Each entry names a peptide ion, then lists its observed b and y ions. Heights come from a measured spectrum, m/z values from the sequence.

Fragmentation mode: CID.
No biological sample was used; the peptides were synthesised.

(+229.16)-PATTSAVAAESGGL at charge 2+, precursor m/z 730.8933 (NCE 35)
(1215.642, 30)[b11] (1128.610, 697)[b10] (1063.527, 61)[y12] (999.567, 727)[b9] (962.479, 30)[y11]
(928.530, 727)[b8] (861.431, 61)[y10] (857.493, 1000)[b7] (774.399, 61)[y9] (758.425, 212)[b6]
(703.362, 333)[y8] (687.387, 333)[b5] (604.294, 666)[y7] (600.355, 455)[b4] (533.257, 364)[y6]
(499.308, 91)[b3] (462.219, 303)[y5] (398.260, 121)[b2] (333.177, 273)[y4]

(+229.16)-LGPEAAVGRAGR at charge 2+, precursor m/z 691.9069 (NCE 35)
(1208.695, 362)[b11] (1151.673, 64)[b10] (1080.636, 106)[b9] (1040.560, 340)[y11] (983.538, 213)[y10]
(924.535, 170)[b8] (867.514, 170)[b7] (768.445, 213)[b6] (757.443, 787)[y8] (697.408, 85)[b5]
(686.406, 106)[y7] (626.371, 1000)[b4] (615.369, 553)[y6] (604.851, 596)[b11^2] (576.340, 149)[b10^2]
(540.822, 255)[b9^2] (520.783, 404)[y11^2] (516.300, 149)[y5] (497.328, 85)[b3] (492.273, 149)[y10^2]
(459.279, 64)[y4] (400.276, 404)[b2] (343.254, 404)[b1] (308.188, 64)[y6^2] (303.178, 149)[y3]
(232.140, 43)[y2]

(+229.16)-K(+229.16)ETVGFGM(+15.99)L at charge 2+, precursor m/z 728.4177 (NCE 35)
(916.587, 375)[b4] (662.870, 1000)[b8^2] (639.317, 250)[y6] (589.353, 750)[b7^2] (560.842, 500)[b6^2]
(487.308, 250)[b5^2] (458.797, 250)[b4^2]

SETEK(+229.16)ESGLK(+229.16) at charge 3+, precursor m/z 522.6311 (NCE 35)
(933.473, 20)[b6] (804.430, 60)[b5] (762.456, 220)[y5] (675.406, 210)[y8^2] (633.413, 720)[y4]
(624.882, 220)[y7^2] (595.809, 700)[b9^2] (560.361, 260)[y6^2] (546.381, 970)[y3] (539.267, 230)[b8^2]
(510.756, 850)[b7^2] (489.360, 450)[y2] (467.240, 510)[b6^2] (447.172, 60)[b4] (402.719, 230)[b5^2]
(381.732, 20)[y5^2] (376.276, 1000)[y1] (318.130, 60)[b3] (317.210, 40)[y4^2] (273.694, 20)[y3^2]
(245.184, 10)[y2^2] (217.082, 110)[b2] (188.642, 40)[y1^2]

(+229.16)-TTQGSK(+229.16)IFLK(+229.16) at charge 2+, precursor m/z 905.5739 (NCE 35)
(1479.930, 110)[y9] (1434.872, 360)[b9] (1378.882, 150)[y8] (1321.788, 370)[b8] (1250.824, 320)[y7]
(1193.802, 200)[y6] (1174.720, 520)[b7] (1106.770, 130)[y5] (1061.635, 280)[b6] (749.512, 370)[y4]
(740.469, 190)[y9^2] (717.940, 190)[b9^2] (704.378, 110)[b5] (689.945, 110)[y8^2] (661.398, 180)[b8^2]
(636.428, 640)[y3] (625.915, 90)[y7^2] (617.346, 100)[b4] (597.405, 70)[y6^2] (587.863, 280)[b7^2]
(560.324, 50)[b3] (531.321, 120)[b6^2] (489.360, 280)[y2] (432.266, 100)[b2] (376.276, 1000)[y1]
(331.218, 40)[b1]

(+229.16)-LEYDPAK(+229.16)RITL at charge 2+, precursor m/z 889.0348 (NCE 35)
(1434.815, 30)[y10] (1305.773, 30)[y9] (1142.709, 20)[y8] (1027.682, 1000)[y7] (859.593, 60)[y5]
(823.488, 90)[b10^2] (772.964, 40)[b9^2] (750.387, 950)[b4] (717.911, 30)[y10^2] (716.422, 80)[b8^2]
(653.390, 40)[y9^2] (635.360, 40)[b3] (514.345, 250)[y7^2] (502.335, 10)[y4] (472.297, 60)[b2]
(430.300, 20)[y5^2] (343.254, 30)[b1]

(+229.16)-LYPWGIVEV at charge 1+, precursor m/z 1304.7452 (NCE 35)
(1187.666, 310)[b8] (1058.624, 500)[b7] (962.498, 260)[y8] (959.555, 1000)[b6] (846.471, 810)[b5]
(799.435, 460)[y7] (789.450, 320)[b4] (702.382, 30)[y6] (603.370, 100)[b3] (516.303, 10)[y5]
(506.318, 990)[b2]